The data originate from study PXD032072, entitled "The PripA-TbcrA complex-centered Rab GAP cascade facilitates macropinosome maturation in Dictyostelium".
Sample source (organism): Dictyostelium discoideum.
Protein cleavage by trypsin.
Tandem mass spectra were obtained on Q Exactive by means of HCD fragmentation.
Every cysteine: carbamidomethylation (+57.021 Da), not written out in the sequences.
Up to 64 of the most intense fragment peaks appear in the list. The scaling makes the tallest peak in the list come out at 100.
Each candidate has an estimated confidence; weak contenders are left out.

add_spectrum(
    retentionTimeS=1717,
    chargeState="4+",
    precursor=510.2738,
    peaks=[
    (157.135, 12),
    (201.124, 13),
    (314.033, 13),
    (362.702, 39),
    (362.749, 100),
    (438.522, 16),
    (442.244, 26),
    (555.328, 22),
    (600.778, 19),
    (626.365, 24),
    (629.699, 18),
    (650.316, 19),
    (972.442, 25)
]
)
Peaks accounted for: b4 at 442.244, b5 at 555.328, y10++ at 600.778, b6 at 626.365, y11++ at 650.316, y8 at 972.442
ID: RPTSIALVDLDNDSEHKK (strong)
PTMs: none
Theoretical neutral mass: 2037.0491 Da
Precursor mass error: +8.3 ppm
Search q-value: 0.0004
Protein: H/ACA ribonucleoprotein complex subunit 2 (nola2, Q54H53)
Precursor neutral mass: 2037.066 Da